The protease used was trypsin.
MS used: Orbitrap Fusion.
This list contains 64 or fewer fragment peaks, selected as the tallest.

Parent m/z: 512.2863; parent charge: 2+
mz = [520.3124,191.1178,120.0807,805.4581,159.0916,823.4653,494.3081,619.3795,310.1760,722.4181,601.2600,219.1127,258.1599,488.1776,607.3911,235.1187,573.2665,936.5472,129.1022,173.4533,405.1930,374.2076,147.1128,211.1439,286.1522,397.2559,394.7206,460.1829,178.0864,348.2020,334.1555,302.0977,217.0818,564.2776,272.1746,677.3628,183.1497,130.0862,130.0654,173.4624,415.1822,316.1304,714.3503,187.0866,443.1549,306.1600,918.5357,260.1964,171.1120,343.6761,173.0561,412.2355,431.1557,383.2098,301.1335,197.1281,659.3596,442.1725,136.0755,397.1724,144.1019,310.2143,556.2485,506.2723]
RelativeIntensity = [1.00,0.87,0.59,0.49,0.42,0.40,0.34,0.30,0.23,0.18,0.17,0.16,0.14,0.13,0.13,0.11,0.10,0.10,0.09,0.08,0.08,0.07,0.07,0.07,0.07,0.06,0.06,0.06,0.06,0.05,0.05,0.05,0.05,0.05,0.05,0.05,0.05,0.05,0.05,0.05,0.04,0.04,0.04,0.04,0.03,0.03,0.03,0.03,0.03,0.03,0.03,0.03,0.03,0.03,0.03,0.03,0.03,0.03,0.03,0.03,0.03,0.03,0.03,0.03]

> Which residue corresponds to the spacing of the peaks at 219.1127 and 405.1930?
The observed gap, 186.0803, agrees with the residue mass of tryptophan (W), 186.0793.

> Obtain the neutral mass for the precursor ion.
1022.558 Da [(m/z − 1.00728) × 2].

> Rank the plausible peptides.
AFWVPIYK 99%

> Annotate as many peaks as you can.
120.0807  imm(F)
129.1022  y1-H2O
130.0862  y1-NH3
136.0755  imm(Y)
147.1128  y1
159.0916  imm(W)
183.1497  internal PI-CO
191.1178  a2
197.1281  internal VP
211.1439  internal PI
219.1127  b2
258.1599  internal WV-CO
286.1522  internal WV
306.1600  internal FW-CO
310.1760  y2
310.2143  internal VPI
334.1555  internal FW
374.2076  internal PIY
383.2098  internal WVP
394.7206  y6-NH3++
405.1930  b3
520.3124  y4
619.3795  y5
805.4581  y6
Another precursor seems to contribute: IGDEWITDLPHIK [z=3] - b2 171.1120, y2 260.1964, y3 397.2559, b4 415.1822, y4 494.3081, b5 601.2600, y5 607.3911, b6 714.3503, y6 722.4181, y7 823.4653, y8 936.5472